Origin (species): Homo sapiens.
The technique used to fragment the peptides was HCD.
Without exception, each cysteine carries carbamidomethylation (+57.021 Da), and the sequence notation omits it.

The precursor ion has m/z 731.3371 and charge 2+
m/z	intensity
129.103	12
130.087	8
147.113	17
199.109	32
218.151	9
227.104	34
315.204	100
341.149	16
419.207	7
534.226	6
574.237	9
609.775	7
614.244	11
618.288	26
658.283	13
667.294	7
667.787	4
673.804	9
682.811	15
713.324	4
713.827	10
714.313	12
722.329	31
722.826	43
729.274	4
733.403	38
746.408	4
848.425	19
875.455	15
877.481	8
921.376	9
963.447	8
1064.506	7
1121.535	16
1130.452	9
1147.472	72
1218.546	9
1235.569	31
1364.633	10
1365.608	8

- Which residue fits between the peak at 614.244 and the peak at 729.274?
  Measured gap 115.030 versus residue mass 115.027: a match to aspartate (D).

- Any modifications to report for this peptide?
  Nope.

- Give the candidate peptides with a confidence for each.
  PENGTDDFRDPAK
Match probability: 0.99
Next best: -

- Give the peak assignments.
  - 147.113: y1
- 218.151: y2
- 315.204: y3
- 733.403: y6
- 848.425: y7
- 1064.506: y9
- 1121.535: y10
- 1235.569: y11
- 618.288: y11²⁺
- 682.811: y12²⁺
- 227.104: b2
- 341.149: b3
- 614.244: b6
- 729.274: b7
- 1147.472: b10
- 574.237: b10²⁺
- 658.283: b12²⁺
- 129.103: y1-H2O
- 130.087: y1-NH3
- 1218.546: y11-NH3
- 609.775: y11-NH3²⁺
- 673.804: y12-H2O²⁺
- 1130.452: b10-NH3
- 199.109: a2
- 722.329: p-H2O²⁺
- 722.826: p-NH3²⁺
- 419.207: int DFR

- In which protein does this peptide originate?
  SH3 and cysteine-rich domain-containing protein (STAC, Q99469), residues 260 to 272.